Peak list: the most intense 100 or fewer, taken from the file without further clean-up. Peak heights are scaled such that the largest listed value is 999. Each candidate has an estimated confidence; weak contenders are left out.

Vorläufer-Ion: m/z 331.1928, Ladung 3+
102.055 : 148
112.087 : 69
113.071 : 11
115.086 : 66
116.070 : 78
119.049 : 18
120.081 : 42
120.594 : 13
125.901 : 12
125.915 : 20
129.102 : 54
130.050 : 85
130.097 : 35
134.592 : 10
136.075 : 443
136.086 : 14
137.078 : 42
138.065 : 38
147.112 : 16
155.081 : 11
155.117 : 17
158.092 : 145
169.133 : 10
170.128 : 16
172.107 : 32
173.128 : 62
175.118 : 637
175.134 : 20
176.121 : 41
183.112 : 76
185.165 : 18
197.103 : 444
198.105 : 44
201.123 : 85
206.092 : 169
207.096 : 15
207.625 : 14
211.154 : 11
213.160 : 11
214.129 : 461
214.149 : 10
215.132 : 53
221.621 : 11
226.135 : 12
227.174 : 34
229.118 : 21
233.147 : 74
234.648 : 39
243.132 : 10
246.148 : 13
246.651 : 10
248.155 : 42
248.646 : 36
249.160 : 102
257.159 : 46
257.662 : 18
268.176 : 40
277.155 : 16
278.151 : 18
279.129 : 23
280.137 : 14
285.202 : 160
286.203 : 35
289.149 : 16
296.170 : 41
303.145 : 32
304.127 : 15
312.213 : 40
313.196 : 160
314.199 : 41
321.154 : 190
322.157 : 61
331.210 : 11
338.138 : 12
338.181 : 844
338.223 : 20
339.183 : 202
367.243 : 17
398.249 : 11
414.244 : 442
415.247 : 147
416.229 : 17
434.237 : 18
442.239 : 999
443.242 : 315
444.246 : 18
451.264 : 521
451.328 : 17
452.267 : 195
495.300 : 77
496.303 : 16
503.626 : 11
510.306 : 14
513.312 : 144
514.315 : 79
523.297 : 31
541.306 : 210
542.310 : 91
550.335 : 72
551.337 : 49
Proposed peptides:
1. GRVEVLYR | near certain
Modifications: none | Formula: C44H74N14O12 | Precursor mass error: -4.5 ppm | Backbone bonds with an ion: 6 of 7 | Organism: Homo sapiens | Observed mass: 990.557 Da | Order not shown by the fragments: G1-R2
Peak assignments: [(175.12, "y1"), (338.18, "y2"), (451.26, "y3"), (226.14, "y3(2+)"), (550.34, "y4"), (214.13, "b2"), (313.20, "b3"), (442.24, "b4"), (221.62, "b4(2+)"), (541.31, "b5"), (158.09, "y1-17"), (321.15, "y2-17"), (434.24, "y3-17"), (197.10, "b2-17"), (296.17, "b3-17"), (523.30, "b5-18"), (285.20, "a3"), (414.24, "a4"), (513.31, "a5"), (185.17, "int. VL-28"), (201.12, "int. VE-28"), (213.16, "int. VL"), (229.12, "int. VE"), (249.16, "int. LY-28"), (277.16, "int. LY"), (102.06, "imm(E)"), (112.09, "imm(R-17)"), (136.08, "imm(Y)"), (137.08, "imm(Y) isotope"), (176.12, "y1 isotope"), (198.11, "b2-17 isotope"), (215.13, "b2 isotope"), (286.20, "a3 isotope"), (314.20, "b3 isotope"), (322.16, "y2-17 isotope"), (339.18, "y2 isotope"), (415.25, "a4 isotope"), (443.24, "b4 isotope"), (444.25, "b4 2nd isotope"), (452.27, "y3 isotope"), (514.32, "a5 isotope"), (542.31, "b5 isotope"), (551.34, "y4 isotope")]

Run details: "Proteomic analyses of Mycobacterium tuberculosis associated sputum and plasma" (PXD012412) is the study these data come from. Organisms in this study: Mycobacterium tuberculosis and Homo sapiens. The sample: extract: FASP tryptic digest. Digestion was done with trypsin. These are HCD spectra acquired on Q Exactive.